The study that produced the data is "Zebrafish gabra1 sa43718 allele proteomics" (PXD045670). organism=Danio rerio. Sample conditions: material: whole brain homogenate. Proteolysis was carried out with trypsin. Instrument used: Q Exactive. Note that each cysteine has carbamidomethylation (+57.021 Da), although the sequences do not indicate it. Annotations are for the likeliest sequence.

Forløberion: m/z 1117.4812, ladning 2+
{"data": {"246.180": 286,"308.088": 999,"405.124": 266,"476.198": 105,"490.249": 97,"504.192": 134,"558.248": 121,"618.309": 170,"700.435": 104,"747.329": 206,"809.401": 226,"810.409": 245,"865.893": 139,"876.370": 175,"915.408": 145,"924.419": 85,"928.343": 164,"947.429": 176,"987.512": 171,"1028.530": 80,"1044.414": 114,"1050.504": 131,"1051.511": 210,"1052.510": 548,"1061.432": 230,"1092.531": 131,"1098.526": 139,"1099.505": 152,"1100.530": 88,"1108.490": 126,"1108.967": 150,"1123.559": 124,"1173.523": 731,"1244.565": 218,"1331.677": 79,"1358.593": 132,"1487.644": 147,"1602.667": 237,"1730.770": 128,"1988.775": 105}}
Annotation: 246.180 -> y2, 490.249 -> y4, 618.309 -> y6, 947.429 -> y9, 1173.523 -> y11, 1244.565 -> y12, 1487.644 -> y14, 1602.667 -> y15, 1730.770 -> y16, 865.893 -> y16++, 915.408 -> y17++, 405.124 -> b4, 504.192 -> b5, 1061.432 -> b10, 1988.775 -> b19, 1044.414 -> b20++, 476.198 -> a5, 1108.490 -> precursor-H2O++, 1108.967 -> precursor-NH3++
Best hit: DSSDVKDENAPEAEEGAEDVK (99%)
Chemical formula: C89H140N24O43
Mass error: -1.2 ppm
Intensity explained: 46%
Protein: Enolase-phosphatase E1 (si:ch211-137a8.4, X1WH50)
Position in protein: 327-347
Protein's organism: Danio rerio
Measured neutral mass: 2232.948 Da
Order not fixed by the main ion series: D1-D4, E8-N9, P11-E12, A13-E15, G16-A17, E18-D19